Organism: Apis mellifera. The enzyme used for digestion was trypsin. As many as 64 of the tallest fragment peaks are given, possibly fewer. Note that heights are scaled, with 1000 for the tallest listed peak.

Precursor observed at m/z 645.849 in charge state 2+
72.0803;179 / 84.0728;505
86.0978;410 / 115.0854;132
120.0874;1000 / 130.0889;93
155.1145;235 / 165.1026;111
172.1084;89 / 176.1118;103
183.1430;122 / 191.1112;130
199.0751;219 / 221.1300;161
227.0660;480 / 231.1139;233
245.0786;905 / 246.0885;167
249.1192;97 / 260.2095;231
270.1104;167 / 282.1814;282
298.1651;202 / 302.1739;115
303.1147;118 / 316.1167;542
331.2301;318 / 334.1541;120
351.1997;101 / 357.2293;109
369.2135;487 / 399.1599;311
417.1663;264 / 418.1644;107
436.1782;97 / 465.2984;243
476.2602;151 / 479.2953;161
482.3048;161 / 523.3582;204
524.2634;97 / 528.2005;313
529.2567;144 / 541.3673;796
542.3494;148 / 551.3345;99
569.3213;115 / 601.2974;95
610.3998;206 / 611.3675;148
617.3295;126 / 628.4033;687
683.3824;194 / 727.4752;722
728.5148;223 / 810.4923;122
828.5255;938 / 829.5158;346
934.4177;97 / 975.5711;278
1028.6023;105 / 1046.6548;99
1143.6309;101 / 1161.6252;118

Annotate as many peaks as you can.
331.23: y3 +ALK, 541.37: y5 +PL, 628.40: y6 +S, 727.48: y7 +V, 828.53: y8 +T, 975.57: y9 +F, 1046.65: y10 +A, 1161.63: y11 +D, 245.08: b2 +ED, 316.12: b3 +A, 130.09: y1-NH3, 610.40: y6-H2O, 611.37: y6-NH3, 810.49: y8-H2O, 479.30: y9-H2O^2+, 1028.60: y10-H2O, 1143.63: y11-H2O, 227.07: b2-H2O, 221.13: internal FT-CO, 231.11: internal FT-H2O, 249.12: internal FT, 282.18: internal PLA, 369.21: internal SPLA, 72.08: imm. V, 86.10: imm. L/I, 829.52: y8 iso1

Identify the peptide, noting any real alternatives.
  EDAFTVSPLALK - 99%

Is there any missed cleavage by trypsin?
It has none.